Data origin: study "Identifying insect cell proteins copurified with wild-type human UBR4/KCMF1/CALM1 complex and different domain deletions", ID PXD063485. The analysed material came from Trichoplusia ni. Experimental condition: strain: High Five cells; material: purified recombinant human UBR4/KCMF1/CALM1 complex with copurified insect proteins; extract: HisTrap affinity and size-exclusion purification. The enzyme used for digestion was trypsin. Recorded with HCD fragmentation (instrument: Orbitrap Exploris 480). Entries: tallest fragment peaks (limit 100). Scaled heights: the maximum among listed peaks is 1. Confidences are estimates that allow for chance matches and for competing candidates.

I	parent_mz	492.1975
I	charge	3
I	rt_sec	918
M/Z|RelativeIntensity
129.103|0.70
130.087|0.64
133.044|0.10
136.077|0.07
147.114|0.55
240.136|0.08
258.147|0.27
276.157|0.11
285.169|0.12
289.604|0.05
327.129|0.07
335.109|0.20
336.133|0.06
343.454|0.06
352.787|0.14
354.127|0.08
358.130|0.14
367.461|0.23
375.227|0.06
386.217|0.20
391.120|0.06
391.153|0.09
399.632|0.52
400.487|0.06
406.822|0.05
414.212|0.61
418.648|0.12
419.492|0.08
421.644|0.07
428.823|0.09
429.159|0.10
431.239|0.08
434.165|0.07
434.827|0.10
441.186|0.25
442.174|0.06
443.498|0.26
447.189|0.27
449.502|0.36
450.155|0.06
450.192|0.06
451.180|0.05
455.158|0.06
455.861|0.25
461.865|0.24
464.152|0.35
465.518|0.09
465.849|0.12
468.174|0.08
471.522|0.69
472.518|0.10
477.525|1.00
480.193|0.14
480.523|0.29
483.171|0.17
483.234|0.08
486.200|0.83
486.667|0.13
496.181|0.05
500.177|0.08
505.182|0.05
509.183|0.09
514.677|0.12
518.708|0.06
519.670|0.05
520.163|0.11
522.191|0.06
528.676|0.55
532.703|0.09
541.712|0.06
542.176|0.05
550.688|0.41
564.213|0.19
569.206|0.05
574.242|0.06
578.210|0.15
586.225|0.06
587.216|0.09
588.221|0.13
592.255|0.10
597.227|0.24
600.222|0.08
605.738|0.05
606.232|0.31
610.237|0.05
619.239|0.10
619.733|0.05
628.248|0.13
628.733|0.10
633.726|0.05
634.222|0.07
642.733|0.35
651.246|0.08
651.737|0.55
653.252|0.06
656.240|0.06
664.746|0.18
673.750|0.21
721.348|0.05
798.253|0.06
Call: RAGEC(cam)TEEEVEK with a calcium ion in place of two protons (+37.947 Da); the site is not settled
Probability: 90%
From protein: Small ribosomal subunit protein uS13 (LOC113493481, A0A2H4WW82); Position in protein: 55-66; Protein's organism: Trichoplusia ni; Precursor neutral mass: 1473.571 Da
Peak labels: 147.11 = y(1), 276.16 = y(2), 375.23 = y(3), 336.13 = y(5)^2+, 451.18 = y(7)^2+, 285.17 = b(3), 414.21 = b(4), 574.24 = b(5), 550.69 = b(9)^2+, 600.22 = b(10)^2+, 664.75 = b(11)^2+, 129.10 = y(1)-H2O, 130.09 = y(1)-NH3, 258.15 = y(2)-H2O, 653.25 = y(5)-H2O, 327.13 = y(5)-H2O^2+, 442.17 = y(7)-H2O^2+, 522.19 = y(8)-H2O^2+, 542.18 = b(9)-NH3^2+, 386.22 = a(4), 486.20 = precursor-H2O^3+, 133.04 = Imm-C(cam)